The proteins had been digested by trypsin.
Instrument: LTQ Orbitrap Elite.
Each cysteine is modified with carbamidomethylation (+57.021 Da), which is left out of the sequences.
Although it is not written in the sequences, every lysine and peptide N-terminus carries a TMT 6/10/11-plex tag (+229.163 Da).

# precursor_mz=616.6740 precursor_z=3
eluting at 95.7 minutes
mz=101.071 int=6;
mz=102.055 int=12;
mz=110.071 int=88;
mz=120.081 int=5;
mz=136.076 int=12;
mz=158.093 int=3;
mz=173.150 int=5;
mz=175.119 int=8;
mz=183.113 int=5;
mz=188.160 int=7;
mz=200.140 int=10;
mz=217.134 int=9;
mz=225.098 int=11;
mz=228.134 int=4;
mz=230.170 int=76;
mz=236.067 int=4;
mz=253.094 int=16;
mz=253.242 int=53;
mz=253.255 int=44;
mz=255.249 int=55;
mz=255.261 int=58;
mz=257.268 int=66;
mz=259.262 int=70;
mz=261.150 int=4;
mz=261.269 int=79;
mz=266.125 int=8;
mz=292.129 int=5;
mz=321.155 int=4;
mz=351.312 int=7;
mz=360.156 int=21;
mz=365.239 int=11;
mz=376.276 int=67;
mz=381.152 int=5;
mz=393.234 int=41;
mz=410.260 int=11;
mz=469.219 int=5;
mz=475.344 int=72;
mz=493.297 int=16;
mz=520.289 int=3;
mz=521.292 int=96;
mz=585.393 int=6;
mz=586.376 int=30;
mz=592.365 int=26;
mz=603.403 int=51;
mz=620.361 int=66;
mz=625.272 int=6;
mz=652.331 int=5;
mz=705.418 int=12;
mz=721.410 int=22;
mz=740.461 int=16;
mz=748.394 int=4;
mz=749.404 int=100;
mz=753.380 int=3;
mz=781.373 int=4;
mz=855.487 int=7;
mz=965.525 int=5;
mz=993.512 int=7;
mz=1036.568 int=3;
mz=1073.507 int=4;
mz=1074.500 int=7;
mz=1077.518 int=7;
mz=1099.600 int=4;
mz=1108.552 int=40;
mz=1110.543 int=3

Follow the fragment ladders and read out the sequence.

The uncharged mass of the precursor at m/z 616.6740 (3+) is 1847.000 Da.

Series: y; read from: C-terminus; start: water plus a proton (19.018):
y1 376.276: +357.258 = K(+229.16)
y2 475.344: +99.068 = V
y3 603.403: +128.059 = Q
y4 740.461: +137.058 = H
y5 855.487: +115.026 = D
The last y ion falls 992.52 short of MH+, which corresponds to an open gap

We read the b series from the N-terminus, starting from a proton (1.007):
b1 393.234: +392.227 = Y with the terminal +229.16
b2 521.292: +128.058 = Q
b3 620.361: +99.069 = V
b4 749.404: +129.043 = E
b ion 1108.552: +359.148 = an open gap

From b 749.404, y 855.487 and the neutral mass: 244.12 = a mass that would fit F + P, or L/I + M

Putting the steps together: YQVE{244.12}DHQVK. This is not a full sequence.

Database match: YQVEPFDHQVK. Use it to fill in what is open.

Gap 244.12 -> PF (244.121)
Whole peptide: calculated 1846.998 Da, measured 1847.000.

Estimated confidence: 99%
Ion assignments:
376.276 → y1+
475.344 → y2+
603.403 → y3+
740.461 → y4+
855.487 → y5+
393.234 → b1+
521.292 → b2+
620.361 → b3+
749.404 → b4+
1108.552 → b7+
585.393 → y3-H2O+
586.376 → y3-NH3+
365.239 → a1+
493.297 → a2+
592.365 → a3+
721.410 → a4+
200.140 → internal QV-CO
225.098 → internal DH-CO
228.134 → internal QV
253.094 → internal DH
266.125 → internal HQ
360.156 → internal PFD
381.152 → internal DHQ
625.272 → internal PFDHQ
101.071 → imm. Q
102.055 → imm. E
110.071 → imm. H
120.081 → imm. F
136.076 → imm. Y
230.170 → whole tag